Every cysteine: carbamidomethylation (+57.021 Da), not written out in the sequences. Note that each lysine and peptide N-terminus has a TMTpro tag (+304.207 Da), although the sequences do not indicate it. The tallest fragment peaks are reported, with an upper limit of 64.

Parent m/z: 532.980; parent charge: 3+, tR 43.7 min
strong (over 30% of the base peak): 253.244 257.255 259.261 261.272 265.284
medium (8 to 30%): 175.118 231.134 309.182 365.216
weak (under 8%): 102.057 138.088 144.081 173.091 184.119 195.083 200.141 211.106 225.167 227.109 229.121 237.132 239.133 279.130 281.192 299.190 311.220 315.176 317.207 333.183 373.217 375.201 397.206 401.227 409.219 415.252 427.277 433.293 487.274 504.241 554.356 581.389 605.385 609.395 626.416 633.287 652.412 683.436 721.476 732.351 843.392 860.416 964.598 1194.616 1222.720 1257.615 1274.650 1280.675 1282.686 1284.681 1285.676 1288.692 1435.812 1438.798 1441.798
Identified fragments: 175.118 -> y1+ | 375.201 -> y3+ | 433.293 -> b2++ | 504.241 -> y4+ | 633.287 -> y5+ | 732.351 -> y6+ | 843.392 -> y7-NH3+ | 860.416 -> y7+ | 1222.720 -> b5+
Best match: KQVEEAER, 90%
Calculated mass: 1595.9128 Da; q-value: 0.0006; Precursor neutral mass: 1595.918 Da; Order not shown by the fragments: A6-E7

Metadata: The sample originates from Cricetulus griseus. Sample conditions: run type: fraction series; strain: CHO-K1 GS; material: cells; extract: tryptic peptides, high pH reversed-phase fraction; fraction: fraction 2. Protein digestion was performed with trypsin. Instrument | timsTOF Pro.